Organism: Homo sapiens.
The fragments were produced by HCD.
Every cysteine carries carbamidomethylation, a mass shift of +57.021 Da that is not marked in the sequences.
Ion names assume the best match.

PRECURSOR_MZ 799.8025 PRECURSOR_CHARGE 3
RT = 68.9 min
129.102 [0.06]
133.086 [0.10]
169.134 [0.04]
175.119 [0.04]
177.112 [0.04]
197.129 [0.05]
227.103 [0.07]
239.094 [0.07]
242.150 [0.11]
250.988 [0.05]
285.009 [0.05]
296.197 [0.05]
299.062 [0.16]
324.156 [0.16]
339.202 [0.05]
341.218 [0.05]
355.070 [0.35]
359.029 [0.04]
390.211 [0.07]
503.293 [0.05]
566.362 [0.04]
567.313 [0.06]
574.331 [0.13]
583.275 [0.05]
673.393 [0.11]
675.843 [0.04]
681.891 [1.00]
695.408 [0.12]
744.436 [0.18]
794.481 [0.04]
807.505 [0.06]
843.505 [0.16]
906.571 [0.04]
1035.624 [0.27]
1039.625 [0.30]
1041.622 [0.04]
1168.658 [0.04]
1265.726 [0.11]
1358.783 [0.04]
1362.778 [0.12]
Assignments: int PV-CO = 169.13, y1+ = 175.12, int PV = 197.13, int EP = 227.10, b2+ = 242.15, int PVV = 296.20, int EPP = 324.16, int PLQ = 339.20, b3+ = 341.22, y4+ = 390.21, y5+ = 503.29, b5+ = 566.36, int PLQVE = 567.31, y6+ = 574.33, y7+ = 673.39, y14++ = 681.89, y8+ = 744.44, b7+ = 807.51, y9+ = 843.51, b8+ = 906.57, b9+ = 1035.62, y11+ = 1039.63, y12+ = 1168.66, y13+ = 1265.73, b12+ = 1358.78, y14+ = 1362.78
Plausible peptides:
1. LQVKPLQVEPPEPVVAVALGASR: 99%
Modified residues: none
Formula: C109H185N29O31
Monoisotopic mass: 2396.3791 Da
Mass error: +2.7 ppm
Explained intensity: 74%
Backbone bonds with an ion: 16 of 22
Protein match: Mucosal addressin cell adhesion molecule 1 (MADCAM1, Q13477)
Residues: 21-43
Species: Homo sapiens
Observed mass: 2396.386 Da
Residues whose order the peaks leave open: L1-Q2, K4-P5, L6-Q7, P13-V14, G20-S22